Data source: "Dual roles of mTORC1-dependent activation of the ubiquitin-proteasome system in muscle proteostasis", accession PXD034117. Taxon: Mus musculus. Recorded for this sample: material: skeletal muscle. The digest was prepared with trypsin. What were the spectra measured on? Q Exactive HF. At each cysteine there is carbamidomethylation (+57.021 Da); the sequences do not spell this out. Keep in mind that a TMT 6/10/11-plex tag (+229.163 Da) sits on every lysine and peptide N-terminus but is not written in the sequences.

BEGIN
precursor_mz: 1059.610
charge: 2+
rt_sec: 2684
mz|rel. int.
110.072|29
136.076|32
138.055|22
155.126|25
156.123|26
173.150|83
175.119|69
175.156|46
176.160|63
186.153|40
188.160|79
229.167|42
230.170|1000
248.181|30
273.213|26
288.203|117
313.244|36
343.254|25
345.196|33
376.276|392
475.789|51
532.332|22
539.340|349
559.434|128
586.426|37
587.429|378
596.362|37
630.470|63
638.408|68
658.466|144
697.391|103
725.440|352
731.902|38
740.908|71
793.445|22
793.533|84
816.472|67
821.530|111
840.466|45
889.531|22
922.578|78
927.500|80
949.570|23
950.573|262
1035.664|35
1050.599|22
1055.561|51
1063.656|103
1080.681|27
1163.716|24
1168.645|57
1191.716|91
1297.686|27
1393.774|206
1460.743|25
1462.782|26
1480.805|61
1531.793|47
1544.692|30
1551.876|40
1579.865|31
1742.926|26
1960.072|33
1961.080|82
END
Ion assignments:
tag ion 230.17
y1 376.28
b1 587.43
y4 725.44
y2 539.34
b4 950.57
b8 1393.77
b2 658.47
a1 559.43
b3 821.53
b5 1063.66
b8++ 697.39
b6 1191.72
a3 793.53
y6 927.50
a4 922.58
b9++ 740.91
y3 638.41
a2 630.47
b9 1480.81
y8 1168.65
y7 1055.56
y11 1531.79
y5 840.47
a10 1551.88
b9-H2O++ 731.90
b6++ 596.36
a5 1035.66
Y immonium 136.08
b10 1579.87
y9 1297.69
b11 1742.93
y10 1460.74
a6 1163.72
prec-H2O++ 1050.60
Potential peptides: {"KAYELQSDSVYK": 0.99}
Mods: only the fixed ones
Elemental formula: C88[13C]12H159N18[15N]3O28
Monoisotopic mass: 2117.1977 Da
Cleavages seen: 11 of 11
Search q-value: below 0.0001
Protein match: Nebulin (Neb, A0A571BF58)
Protein's organism: Mus musculus